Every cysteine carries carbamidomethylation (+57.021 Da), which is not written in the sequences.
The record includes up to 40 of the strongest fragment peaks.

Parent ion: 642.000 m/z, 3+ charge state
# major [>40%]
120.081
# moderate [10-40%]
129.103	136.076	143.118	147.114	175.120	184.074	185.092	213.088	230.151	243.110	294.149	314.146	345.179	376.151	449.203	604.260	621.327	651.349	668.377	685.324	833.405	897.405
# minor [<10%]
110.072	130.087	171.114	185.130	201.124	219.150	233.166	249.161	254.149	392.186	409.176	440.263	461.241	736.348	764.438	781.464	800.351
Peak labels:
m/z 120.08: immonium F
m/z 833.41: y7-64
m/z 213.09: internal PD
m/z 897.41: y7
m/z 143.12: a2
m/z 136.08: immonium Y
m/z 294.15: y2
m/z 129.10: y1-18
m/z 376.15: internal PDY
m/z 604.26: internal PDYLD
m/z 621.33: y5-64
m/z 230.15: y2-64
m/z 685.32: y5
m/z 243.11: internal NQ
m/z 449.20: y7^2
m/z 314.15: internal NQA
m/z 668.38: b7
m/z 147.11: y1
m/z 651.35: b7-17
m/z 185.09: internal PD-28
m/z 345.18: y3-64
m/z 409.18: y3
m/z 736.35: y6-64
m/z 185.13: internal AL
m/z 130.09: y1-17
m/z 171.11: b2
m/z 781.46: b8
m/z 800.35: y6
m/z 392.19: internal DYL
m/z 764.44: b8-17
Peptide matches:
- GINQALALFVPDYLDM[Oxidation]K - 99%
Mods: oxidation on M16; Monoisotopic mass: 1922.9812 Da; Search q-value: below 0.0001; From protein: Regulatory protein suaprga1 (NCU06086, Q7S486); Position in protein: 239-255; Organism: Neurospora crassa; Order not shown by the fragments: G1-I2, N3-A7, F9-V10, Y13-L14

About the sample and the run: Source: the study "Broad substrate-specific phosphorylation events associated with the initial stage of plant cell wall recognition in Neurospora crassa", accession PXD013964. The specimen is from Neurospora crassa. Sample conditions: strain: FGSC 2489; genotype: wild type; medium: Vogel's salts, pre-grown on 2% sucrose; treatment: D-xylose; dose: 2 mM; time: 2 minute. Peptides were produced with trypsin as the protease. Spectra from Q Exactive.